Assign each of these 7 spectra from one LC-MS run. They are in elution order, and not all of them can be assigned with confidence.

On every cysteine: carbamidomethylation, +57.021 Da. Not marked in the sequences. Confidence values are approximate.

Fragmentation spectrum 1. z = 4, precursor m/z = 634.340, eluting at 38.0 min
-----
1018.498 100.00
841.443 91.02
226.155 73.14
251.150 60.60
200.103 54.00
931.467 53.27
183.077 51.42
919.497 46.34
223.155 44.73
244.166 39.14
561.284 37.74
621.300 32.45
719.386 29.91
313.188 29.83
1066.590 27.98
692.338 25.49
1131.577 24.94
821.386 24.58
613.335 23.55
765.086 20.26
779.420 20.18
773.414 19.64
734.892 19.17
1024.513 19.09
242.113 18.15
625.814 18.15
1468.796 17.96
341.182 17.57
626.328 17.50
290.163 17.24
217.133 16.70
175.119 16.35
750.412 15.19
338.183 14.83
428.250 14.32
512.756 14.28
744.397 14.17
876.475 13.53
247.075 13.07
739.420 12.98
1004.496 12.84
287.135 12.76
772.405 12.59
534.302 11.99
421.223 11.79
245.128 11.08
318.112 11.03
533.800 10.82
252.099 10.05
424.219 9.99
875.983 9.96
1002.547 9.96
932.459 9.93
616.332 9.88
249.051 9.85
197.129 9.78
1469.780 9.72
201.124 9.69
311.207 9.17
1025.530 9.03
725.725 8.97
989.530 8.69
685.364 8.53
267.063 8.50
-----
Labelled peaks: 244.166 = y2 +PK | 428.250 = y4 +PS | 616.332 = y6 +TS | 744.397 = y7 +Q | 841.443 = y8 +P | 421.223 = y8 2+ | 1066.590 = y10 +PK | 533.800 = y10 2+ | 1468.796 = y14 | 734.892 = y14 2+ | 875.983 = y17 2+ +GPK | 919.497 = y18 2+ +S | 613.335 = y18 3+ | 200.103 = b2 +AQ | 287.135 = b3 +S | 226.155 = y2-H2O | 313.188 = y3-H2O | 183.077 = b2-NH3 | 242.113 = int SGP | 341.182 = int SGPV | 534.302 = y10 2+ M+1
Possible peptides: {"AQSGPVRSGPKPFSAPKPQTSPSPK picked at isotope +1": 0.80, "AQSGPVR(+0.98)SGPKPFSAPKPQTSPSPK": 0.10}
From protein: Adenylyl cyclase-associated protein 1 (CAP1, Q01518) | Taxon: Homo sapiens

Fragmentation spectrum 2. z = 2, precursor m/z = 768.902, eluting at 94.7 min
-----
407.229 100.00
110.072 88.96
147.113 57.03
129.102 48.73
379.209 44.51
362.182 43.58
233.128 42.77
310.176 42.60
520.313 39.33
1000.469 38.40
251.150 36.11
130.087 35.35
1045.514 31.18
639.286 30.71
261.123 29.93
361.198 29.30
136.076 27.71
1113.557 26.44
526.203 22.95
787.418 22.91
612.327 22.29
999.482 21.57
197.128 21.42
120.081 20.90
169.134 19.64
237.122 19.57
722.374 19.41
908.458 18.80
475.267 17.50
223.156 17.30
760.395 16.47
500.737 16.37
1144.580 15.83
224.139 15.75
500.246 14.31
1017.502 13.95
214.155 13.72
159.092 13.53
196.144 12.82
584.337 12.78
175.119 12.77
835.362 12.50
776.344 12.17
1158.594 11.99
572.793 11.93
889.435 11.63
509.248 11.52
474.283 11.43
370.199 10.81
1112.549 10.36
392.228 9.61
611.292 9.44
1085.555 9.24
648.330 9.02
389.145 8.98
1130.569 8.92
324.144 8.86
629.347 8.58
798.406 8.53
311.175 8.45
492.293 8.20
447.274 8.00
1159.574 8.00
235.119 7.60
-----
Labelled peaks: 147.113 = y1 +K | 310.176 = y2 +Y | 407.229 = y3 +P | 520.313 = y4 +L | 722.374 = y6 +SD | 908.458 = y7 +W | 1045.514 = y8 +H | 1158.594 = y9 +L | 648.330 = y10 2+ +H | 379.209 = b3 +QLH | 492.293 = b4 +L | 629.347 = b5 +H | 509.248 = b8 2+ +WSD | 1130.569 = b9 +L | 129.102 = y1-H2O | 130.087 = y1-NH3 | 224.139 = b2-H2O | 361.198 = b3-H2O | 362.182 = b3-NH3 | 474.283 = b4-H2O | 475.267 = b4-NH3 | 612.327 = b5-NH3 | 798.406 = b6-NH3 | 999.482 = b8-H2O | 1000.469 = b8-NH3 | 500.246 = b8-H2O 2+ | 500.737 = b8-NH3 2+ | 1113.557 = b9-NH3 | 214.155 = a2 | 760.395 = prec-NH3 2+ | 223.156 = int LH-CO | 233.128 = int PY-CO | 251.150 = int LH | 261.123 = int PY | 324.144 = int HW | 389.145 = int WSD | 526.203 = int HWSD | 110.072 = imm(H) | 136.076 = imm(Y) | 159.092 = imm(W)
Possible peptides: {"QLHLHWSDLPYK": 0.99}
Molecular formula: C73H105N19O18 | Calculated mass: 1535.7885 Da | From protein: Carbonic anhydrase 4 (CA4, P22748) | Taxon: Homo sapiens

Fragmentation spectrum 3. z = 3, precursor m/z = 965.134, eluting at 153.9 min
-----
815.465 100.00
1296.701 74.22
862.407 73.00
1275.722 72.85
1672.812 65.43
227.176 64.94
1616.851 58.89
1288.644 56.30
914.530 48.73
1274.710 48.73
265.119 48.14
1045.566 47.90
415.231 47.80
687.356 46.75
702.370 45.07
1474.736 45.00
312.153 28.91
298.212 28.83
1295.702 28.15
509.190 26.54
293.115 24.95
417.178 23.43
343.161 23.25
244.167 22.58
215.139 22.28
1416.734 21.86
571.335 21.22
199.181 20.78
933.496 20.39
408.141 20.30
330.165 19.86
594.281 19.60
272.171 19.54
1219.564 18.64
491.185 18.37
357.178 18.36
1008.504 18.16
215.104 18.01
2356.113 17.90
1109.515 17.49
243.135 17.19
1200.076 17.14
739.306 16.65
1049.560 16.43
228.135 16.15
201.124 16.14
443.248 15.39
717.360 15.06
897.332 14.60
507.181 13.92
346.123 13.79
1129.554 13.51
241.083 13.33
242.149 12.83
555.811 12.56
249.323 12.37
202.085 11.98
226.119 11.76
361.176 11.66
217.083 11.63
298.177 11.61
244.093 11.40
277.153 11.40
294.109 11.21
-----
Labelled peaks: 415.231 = y4 | 571.335 = y5 +R | 702.370 = y6 +M | 815.465 = y7 +I | 914.530 = y8 +V | 1045.566 = y9 +M | 1288.644 = y11 +NE | 1474.736 = y13 +GE | 1672.812 = y15 +PT | 293.115 = b2 +YE | 408.141 = b3 +D | 509.190 = b4 +T | 491.185 = b4-H2O | 265.119 = a2 | 330.165 = int DTL | 346.123 = int EDT
Possible peptides: {"YEDTLLLEDQPTGENEMVIMRPGNK picked at isotope +1": 0.90}
Molecular formula: C123H198N32O44S2 | Calculated mass: 2891.3681 Da | From protein: Thioredoxin-interacting protein (TXNIP, Q9H3M7) | Taxon: Homo sapiens

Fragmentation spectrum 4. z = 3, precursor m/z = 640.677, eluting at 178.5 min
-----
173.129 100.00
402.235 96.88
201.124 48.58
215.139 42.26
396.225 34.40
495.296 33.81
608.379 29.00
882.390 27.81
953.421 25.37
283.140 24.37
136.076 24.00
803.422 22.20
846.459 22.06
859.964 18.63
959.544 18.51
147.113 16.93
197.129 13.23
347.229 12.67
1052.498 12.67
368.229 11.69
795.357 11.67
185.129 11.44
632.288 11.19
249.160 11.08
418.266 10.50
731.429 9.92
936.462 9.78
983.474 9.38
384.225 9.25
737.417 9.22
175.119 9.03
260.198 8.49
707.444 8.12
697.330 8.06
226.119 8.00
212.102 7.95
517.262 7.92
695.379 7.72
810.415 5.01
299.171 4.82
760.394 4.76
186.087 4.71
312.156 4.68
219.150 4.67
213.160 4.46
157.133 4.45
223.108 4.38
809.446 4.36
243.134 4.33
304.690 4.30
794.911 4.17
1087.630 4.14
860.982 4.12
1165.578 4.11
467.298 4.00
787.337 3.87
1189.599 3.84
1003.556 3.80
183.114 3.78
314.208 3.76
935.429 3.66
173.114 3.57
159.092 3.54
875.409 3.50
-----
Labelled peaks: 147.113 = y1 +K | 260.198 = y2 +L | 347.229 = y3 +S | 418.266 = y4 +A | 731.429 = y7 +AEI | 846.459 = y8 +D | 959.544 = y9 +I | 1087.630 = y10 +K | 695.379 = y13 2+ +TSN | 803.422 = y15 2+ +SE | 859.964 = y16 2+ +I | 201.124 = b2 +SI | 314.208 = b3 +I | 794.911 = y15-NH3 2+ | 183.114 = b2-H2O | 173.129 = a2
Possible peptides: {"SIISETSNKIDAEIASLK picked at isotope +1": 0.80, "SIISETSN(+0.98)KIDAEIASLK": 0.10}
The extra dalton could be deamidation or an isotope peak.
From protein: Coiled-coil domain-containing protein 90B, mitochondrial (CCDC90B, Q9GZT6) | Taxon: Homo sapiens

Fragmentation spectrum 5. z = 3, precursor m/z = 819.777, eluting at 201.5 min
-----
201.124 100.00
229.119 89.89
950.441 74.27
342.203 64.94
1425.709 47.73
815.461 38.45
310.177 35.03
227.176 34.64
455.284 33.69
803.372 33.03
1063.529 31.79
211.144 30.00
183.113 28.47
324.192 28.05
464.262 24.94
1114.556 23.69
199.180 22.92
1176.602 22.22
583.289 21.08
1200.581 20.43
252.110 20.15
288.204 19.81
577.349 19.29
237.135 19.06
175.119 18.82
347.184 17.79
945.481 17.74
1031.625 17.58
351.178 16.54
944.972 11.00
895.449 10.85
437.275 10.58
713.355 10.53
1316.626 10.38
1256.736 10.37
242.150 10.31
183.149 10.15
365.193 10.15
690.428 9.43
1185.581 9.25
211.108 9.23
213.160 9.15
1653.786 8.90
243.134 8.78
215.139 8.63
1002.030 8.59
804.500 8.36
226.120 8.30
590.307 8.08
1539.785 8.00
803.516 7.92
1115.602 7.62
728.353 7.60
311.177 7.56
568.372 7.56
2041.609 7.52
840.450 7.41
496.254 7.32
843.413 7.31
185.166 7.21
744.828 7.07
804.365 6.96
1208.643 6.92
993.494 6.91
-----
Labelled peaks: 310.177 = y2 +YK | 496.254 = y3 +W | 583.289 = y4 +S | 803.372 = y6 +GY | 950.441 = y7 +F | 1063.529 = y8 +L | 1200.581 = y9 +H | 1425.709 = y11 +PQ | 713.355 = y11 2+ | 895.449 = y14 2+ +HNL | 944.972 = y15 2+ +V | 229.119 = b2 +EV | 342.203 = b3 +L | 455.284 = b4 +L | 568.372 = b5 +L | 804.500 = b7 +VH | 1031.625 = b9 +NL | 1256.736 = b11 +PQ | 211.108 = b2-H2O | 324.192 = b3-H2O | 437.275 = b4-H2O | 201.124 = a2 | 183.149 = int LP-CO | 185.166 = int VL-CO | 199.180 = int LL-CO | 211.144 = int LP | 213.160 = int VL | 226.120 = int PQ | 227.176 = int LL | 237.135 = int VH | 252.110 = int HN | 351.178 = int VHN | 365.193 = int HNL | 464.262 = int LVHN | 945.481 = y15 2+ M+1
Possible peptides: {"EVLLLVHNLPQHLFGYSWYK picked at isotope +1": 0.90}
Molecular formula: C120H174N28O28 | Calculated mass: 2455.3052 Da

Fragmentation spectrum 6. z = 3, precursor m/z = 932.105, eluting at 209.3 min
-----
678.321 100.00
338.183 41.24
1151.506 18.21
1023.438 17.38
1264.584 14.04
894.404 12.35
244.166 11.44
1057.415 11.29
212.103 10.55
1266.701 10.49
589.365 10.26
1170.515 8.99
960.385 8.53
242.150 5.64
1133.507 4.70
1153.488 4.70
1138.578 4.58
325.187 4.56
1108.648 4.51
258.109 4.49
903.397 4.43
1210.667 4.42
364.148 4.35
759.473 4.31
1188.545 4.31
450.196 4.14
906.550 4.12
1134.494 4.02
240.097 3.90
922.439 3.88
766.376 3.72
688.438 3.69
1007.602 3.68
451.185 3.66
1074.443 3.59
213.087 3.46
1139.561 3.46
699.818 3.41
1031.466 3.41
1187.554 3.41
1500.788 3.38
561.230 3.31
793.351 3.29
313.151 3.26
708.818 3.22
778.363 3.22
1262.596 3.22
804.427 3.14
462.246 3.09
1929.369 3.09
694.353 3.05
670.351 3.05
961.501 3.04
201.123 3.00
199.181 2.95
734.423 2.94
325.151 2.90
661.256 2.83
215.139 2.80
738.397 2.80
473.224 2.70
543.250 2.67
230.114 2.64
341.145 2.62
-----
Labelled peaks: 338.183 = y2 +YR | 678.321 = y6 | 793.351 = y7 +D | 894.404 = y8 +T | 1023.438 = y9 +E | 1151.506 = y10 +Q | 1264.584 = y11 +I | 473.224 = b5 | 1074.443 = b10 | 325.151 = b4-NH3 | 1057.415 = b10-NH3 | 1170.515 = b11-NH3 | 212.103 = int QT-H2O | 213.087 = int DP | 215.139 = int TL | 230.114 = int QT | 240.097 = int QE-H2O | 242.150 = int LQ | 258.109 = int QE | 341.145 = int DPGA
Possible peptides: {"GNLGMNCQQALQTLIQETDPGADYR picked at isotope +1": 0.90}
Molecular formula: C115H185N35O42S2 | Calculated mass: 2792.2858 Da | From protein: Golgi apparatus protein 1 (GLG1, Q92896) | Taxon: Homo sapiens

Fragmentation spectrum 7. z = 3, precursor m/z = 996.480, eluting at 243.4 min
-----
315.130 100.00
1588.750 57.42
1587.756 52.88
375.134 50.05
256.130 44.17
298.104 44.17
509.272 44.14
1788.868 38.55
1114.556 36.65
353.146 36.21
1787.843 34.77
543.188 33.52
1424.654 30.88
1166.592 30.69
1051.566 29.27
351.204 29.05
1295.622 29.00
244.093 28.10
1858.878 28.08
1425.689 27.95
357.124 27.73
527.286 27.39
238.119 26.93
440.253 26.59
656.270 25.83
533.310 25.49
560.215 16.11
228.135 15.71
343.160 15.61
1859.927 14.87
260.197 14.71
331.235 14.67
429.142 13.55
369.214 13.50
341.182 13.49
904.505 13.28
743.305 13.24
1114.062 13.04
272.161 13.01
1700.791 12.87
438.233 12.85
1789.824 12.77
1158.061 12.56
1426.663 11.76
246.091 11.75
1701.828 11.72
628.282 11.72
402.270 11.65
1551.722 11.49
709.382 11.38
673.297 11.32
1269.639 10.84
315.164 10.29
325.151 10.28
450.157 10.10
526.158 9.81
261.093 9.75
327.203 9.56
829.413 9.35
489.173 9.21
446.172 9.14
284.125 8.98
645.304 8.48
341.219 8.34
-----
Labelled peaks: 260.197 = y2 +LK | 331.235 = y3 +A | 402.270 = y4 +A | 533.310 = y5 +M | 904.505 = y8 +KQD | 1051.566 = y9 +F | 1166.592 = y10 +D | 1295.622 = y11 +E | 1424.654 = y12 +E | 1587.756 = y13 +Y | 1700.791 = y14 +L | 1787.843 = y15 +S | 1858.878 = y16 +A | 1114.062 = y20 2+ | 315.130 = b3 +ANE | 446.172 = b4 +M | 560.215 = b5 +N | 673.297 = b6 +I | 298.104 = b3-NH3 | 429.142 = b4-NH3 | 543.188 = b5-NH3 | 656.270 = b6-NH3 | 743.305 = b7-NH3 | 645.304 = a6 | 228.135 = int NI | 238.119 = int SPA-H2O | 244.093 = int NE | 246.091 = int MN | 256.130 = int SPA | 261.093 = int EM | 272.161 = int ASL | 315.164 = int NIS | 343.160 = int SPAS | 357.124 = int NEM-H2O | 369.214 = int ISPA | 375.134 = int NEM | 440.253 = int PASLA | 527.286 = int PASLAS | 1114.556 = y20 2+ M+1 | 1588.750 = y13 M+1
Possible peptides: {"ANEMNISPASLASLYEEDFKQDMAALK picked at isotope +1": 0.90}
Molecular formula: C129H204N32O45S2 | Calculated mass: 2985.4100 Da | From protein: Probable cysteine--tRNA ligase, mitochondrial (CARS2, Q9HA77) | Taxon: Homo sapiens

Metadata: The sample was sourced from Homo sapiens. Sample conditions: material: colon mucosa biopsy; clinical group: rheumatoid arthritis, gastrointestinal healthy; method: label-free LC-MS/MS, Q Exactive Plus, positive DDA. The proteins had been digested by trypsin. Fragment ions were generated by HCD.